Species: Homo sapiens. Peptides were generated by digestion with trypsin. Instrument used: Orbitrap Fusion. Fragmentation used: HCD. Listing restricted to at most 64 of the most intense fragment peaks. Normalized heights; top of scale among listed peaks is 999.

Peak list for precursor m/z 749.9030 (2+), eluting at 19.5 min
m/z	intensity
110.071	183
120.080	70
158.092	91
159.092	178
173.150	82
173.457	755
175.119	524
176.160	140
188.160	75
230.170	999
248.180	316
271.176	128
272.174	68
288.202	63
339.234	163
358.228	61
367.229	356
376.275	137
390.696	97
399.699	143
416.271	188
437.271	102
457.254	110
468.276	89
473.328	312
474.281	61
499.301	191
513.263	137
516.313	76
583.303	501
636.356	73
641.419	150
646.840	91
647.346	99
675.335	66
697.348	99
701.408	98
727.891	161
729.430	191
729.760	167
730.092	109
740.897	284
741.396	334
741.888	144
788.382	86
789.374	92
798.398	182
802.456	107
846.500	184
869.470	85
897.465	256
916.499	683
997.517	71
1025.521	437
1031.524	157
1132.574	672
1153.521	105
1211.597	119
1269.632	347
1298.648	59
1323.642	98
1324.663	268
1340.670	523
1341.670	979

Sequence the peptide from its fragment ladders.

A neutral mass of 1497.791 Da follows from the precursor at m/z 749.9030 with charge 2+.

Beginning at water plus a proton (19.018), read the y ions from the C-terminus:
y1 175.119: +156.101 = R
y2 288.202: +113.083 = L/I
y3 474.281: +186.079 = W
y5 701.408: +227.127 = perhaps A + R, or L/I + N, or Q + V (order unknown)
y6 802.456: +101.048 = T
y7 916.499: +114.043 = N
y8 1031.524: +115.025 = D
y9 1132.574: +101.050 = T
The last y ion falls 366.22 short of MH+, which corresponds to H with the terminal +229.16

b ladder (N-terminus first), start = proton (1.007):
b1 367.229: +366.222 = H with the terminal +229.16
b2 468.276: +101.047 = T
b3 583.303: +115.027 = D
b4 697.348: +114.045 = N
b5 798.398: +101.050 = T
b6 897.465: +99.067 = V
b7 1025.521: +128.056 = Q
b8 1211.597: +186.076 = W
From: last b ion; to: whole peptide (MH+ - H2O); difference: 269.19 = perhaps L/I + R (order unknown)

Peptide: [TMT6plex]-HTDNTVQWLR | calculated mass: 1497.789 Da. The steps do not tell L from I, so the letters chosen there are not shown by the ladders.

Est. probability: 99%
Annotation: {"110.071": "immonium H", "158.092": "y1-NH3", "159.092": "immonium W", "175.119": "y1", "230.170": "intact tag", "271.176": "y2-NH3", "288.202": "y2", "339.234": "a1", "367.229": "b1", "390.696": "b5-H2O 2+", "399.699": "b5 2+", "457.254": "y3-NH3", "468.276": "b2", "474.281": "y3", "513.263": "b7 2+", "583.303": "b3", "697.348": "b4", "701.408": "y5", "740.897": "precursor-H2O 2+", "741.396": "precursor-H2O 2+ isotope", "798.398": "b5", "802.456": "y6", "869.470": "a6", "897.465": "b6", "916.499": "y7", "1025.521": "b7", "1031.524": "y8", "1132.574": "y9", "1211.597": "b8"}